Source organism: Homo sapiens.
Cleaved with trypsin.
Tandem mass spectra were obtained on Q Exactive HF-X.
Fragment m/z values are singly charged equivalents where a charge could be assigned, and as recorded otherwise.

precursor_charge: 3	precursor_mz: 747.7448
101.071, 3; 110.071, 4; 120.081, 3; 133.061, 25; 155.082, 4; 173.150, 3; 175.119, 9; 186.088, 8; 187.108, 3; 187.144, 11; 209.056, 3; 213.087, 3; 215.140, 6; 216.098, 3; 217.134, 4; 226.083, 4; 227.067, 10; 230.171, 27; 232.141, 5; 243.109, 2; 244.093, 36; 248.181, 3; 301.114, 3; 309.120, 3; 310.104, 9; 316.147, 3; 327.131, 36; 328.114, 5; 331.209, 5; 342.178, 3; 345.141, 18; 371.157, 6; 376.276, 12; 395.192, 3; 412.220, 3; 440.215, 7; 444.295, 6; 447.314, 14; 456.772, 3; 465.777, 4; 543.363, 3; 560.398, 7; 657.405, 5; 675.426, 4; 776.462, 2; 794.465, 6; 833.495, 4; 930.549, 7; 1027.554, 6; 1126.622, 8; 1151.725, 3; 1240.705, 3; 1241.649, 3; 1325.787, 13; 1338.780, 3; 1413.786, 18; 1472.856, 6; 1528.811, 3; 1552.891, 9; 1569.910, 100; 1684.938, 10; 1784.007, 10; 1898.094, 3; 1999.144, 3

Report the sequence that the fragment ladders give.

The precursor, m/z 747.7448 with charge state 3+, has neutral mass 2240.213 Da.

Series: y; read from: C-terminus; start: water plus a proton (19.018):
y1 175.119: +156.101 = R
y2 232.141: +57.022 = G
y3 331.209: +99.068 = V
y4 444.295: +113.086 = L/I
y5 543.363: +99.068 = V
y6 657.405: +114.042 = N
y7 794.465: +137.060 = H
y8 1151.725: +357.260 = K(+229.16)
y10 1325.787: +174.062 = tentatively S + S
y11 1472.856: +147.069 = F
y12 1569.910: +97.054 = P
y13 1684.938: +115.028 = D
y14 1784.007: +99.069 = V
Subtract the last y ion from the whole peptide (MH+): 457.21 = a gap of unknown composition

Reading from the N-terminal end, the b series starts at a proton (1.007):
b2 244.093: +243.086 = a gap, perhaps D + Q, or E + N, or G + W
b3 345.141: +101.048 = T

b 345.141 plus y 1784.007 differs from the neutral mass plus two protons by 113.08 = L/I

Together the steps give {243.086}TLVDPF{174.062}K[+229.1629]HNVLVGR, with each open stretch written as its mass. Leu and Ile weigh the same, so both are written L.

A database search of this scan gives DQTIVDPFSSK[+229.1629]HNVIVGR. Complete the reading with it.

243.086 = DQ (calculated 243.086)
174.062 = SS (calculated 174.064)
The whole peptide comes to 2240.212 Da, against 2240.213 measured.

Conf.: confident, 99%
Assigned peaks:
y1 +R	175.119
y2 +G	232.141
y3 +V	331.209
y4 +I	444.295
y5 +V	543.363
y6 +N	657.405
y7 +H	794.465
y8 +K[+229.1629]	1151.725
y10 +SS	1325.787
y11 +F	1472.856
y12 +P	1569.910
y13 +D	1684.938
y14 +V	1784.007
b2 +DQ	244.093
b3 +T	345.141
y12-NH3	1552.891
b2-H2O	226.083
b2-NH3	227.067
b3-H2O	327.131
b3-NH3	328.114
b4-H2O	440.215
a2	216.098
internal TI-CO	187.144
internal DP	213.087
internal TI	215.140
Q immonium	101.071
H immonium	110.071
F immonium	120.081
whole tag	230.171